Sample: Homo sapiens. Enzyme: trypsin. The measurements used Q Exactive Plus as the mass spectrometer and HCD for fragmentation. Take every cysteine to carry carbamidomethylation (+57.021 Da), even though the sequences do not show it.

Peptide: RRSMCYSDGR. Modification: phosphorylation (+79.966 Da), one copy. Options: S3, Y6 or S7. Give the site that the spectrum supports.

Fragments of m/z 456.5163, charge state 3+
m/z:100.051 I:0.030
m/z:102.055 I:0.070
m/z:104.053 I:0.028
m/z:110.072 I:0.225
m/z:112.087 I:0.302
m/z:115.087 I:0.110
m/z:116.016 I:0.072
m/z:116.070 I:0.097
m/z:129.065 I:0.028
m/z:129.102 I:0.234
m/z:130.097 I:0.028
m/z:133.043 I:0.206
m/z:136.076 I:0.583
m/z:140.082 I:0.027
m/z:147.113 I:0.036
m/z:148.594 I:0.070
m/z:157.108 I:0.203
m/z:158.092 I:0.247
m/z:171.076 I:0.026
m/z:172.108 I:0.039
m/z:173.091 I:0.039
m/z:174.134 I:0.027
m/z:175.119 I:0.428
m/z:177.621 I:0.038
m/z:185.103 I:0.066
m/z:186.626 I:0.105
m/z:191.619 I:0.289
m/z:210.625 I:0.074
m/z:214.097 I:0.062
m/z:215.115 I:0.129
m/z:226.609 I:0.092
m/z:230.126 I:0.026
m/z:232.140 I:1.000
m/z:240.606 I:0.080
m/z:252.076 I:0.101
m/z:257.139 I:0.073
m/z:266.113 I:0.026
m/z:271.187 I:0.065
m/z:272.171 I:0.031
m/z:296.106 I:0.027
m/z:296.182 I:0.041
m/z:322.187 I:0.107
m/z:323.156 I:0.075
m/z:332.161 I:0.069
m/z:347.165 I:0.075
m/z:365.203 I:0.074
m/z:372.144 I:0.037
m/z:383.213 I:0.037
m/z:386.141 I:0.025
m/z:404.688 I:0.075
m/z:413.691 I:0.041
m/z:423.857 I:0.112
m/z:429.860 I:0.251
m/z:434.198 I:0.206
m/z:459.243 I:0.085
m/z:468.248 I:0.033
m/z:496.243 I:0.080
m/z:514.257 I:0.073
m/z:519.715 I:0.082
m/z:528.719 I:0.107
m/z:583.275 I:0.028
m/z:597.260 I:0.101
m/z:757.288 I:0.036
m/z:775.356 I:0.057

Looking at b3++ at 240.606, y5+ at 597.260 and y6+ at 757.288, the match is with S3, not with Y6. ion(s): b3++ at 240.606, y4+ at 434.198 and y5+ at 597.260 | fits: S3 | does not fit: S7. S3 carries the modification: RRS(ph)MCYSDGR.

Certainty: 99%
Peak labels:
imm M	104.053
imm R-NH3	112.087
imm C(cam)	133.043
imm Y	136.076
b2-NH3++	148.594
b2++	157.108
y1-NH3+	158.092
y1+	175.119
b3-H3PO4++	191.619
y2-NH3+	215.115
y2+	232.140
b3++	240.606
b4-H3PO4++	257.139
b2-NH3+	296.182
y3+	347.165
b5++	386.141
p-H3PO4+++	423.857
y4+	434.198
b8-H3PO4++	519.715
y5+	597.260
y6+	757.288